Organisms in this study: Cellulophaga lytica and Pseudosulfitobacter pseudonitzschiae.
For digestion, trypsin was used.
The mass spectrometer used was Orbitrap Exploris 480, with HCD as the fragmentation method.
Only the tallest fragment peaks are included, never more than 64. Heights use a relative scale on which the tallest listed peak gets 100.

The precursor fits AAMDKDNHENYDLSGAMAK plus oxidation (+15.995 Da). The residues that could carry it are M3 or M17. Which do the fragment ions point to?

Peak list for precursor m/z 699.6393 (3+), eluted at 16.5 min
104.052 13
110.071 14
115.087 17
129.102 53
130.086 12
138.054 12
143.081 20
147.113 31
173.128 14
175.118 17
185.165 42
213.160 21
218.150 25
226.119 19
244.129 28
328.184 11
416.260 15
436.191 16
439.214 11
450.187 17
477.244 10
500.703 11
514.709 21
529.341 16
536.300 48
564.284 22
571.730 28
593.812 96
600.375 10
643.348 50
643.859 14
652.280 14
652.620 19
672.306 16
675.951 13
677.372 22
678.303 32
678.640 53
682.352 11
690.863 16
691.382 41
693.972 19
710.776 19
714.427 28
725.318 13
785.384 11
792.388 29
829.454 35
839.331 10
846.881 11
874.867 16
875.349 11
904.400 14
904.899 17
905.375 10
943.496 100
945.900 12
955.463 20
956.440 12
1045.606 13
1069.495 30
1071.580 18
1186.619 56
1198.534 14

The peptide is AAM(+15.99)DKDNHENYDLSGAMAK; the site is M3. Compatible with b10²⁺ at 571.730, y8 at 792.388 and y10 at 1069.495: M3. Not compatible: M17.

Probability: 0.99
Assigned peaks: 129.102 (y1-H2O), 678.640 (p-CH4SO³⁺ M+1), 678.303 (p-CH4SO³⁺), 147.113 (y1), 1069.495 (y10), 792.388 (y8), 571.730 (b10²⁺), 218.150 (y2), 564.284 (y6), 677.372 (y7), 514.709 (b9²⁺), 143.081 (b2), 955.463 (y9), 226.119 (b3-CH4SO), 652.620 (y17³⁺ M+1), 693.972 (p-NH3³⁺), 710.776 (b12²⁺), 450.187 (b8²⁺), 115.087 (a2), 904.899 (y16²⁺ M+1), 874.867 (b16²⁺), 110.071 (imm. H), 652.280 (y17³⁺), 1198.534 (y11), 904.400 (y16²⁺), 104.052 (imm. M), 725.318 (y13²⁺), 130.086 (y1-NH3), 846.881 (y15²⁺), 839.331 (b15²⁺), 477.244 (y5)
Likely interfering peptide: IVDKNDNAIQLR (2+), giving 175.118 (y1), 213.160 (b2), 328.184 (b3), 416.260 (y3), 714.427 (y6), 829.454 (y7), 943.496 (y8), 1186.619 (y10)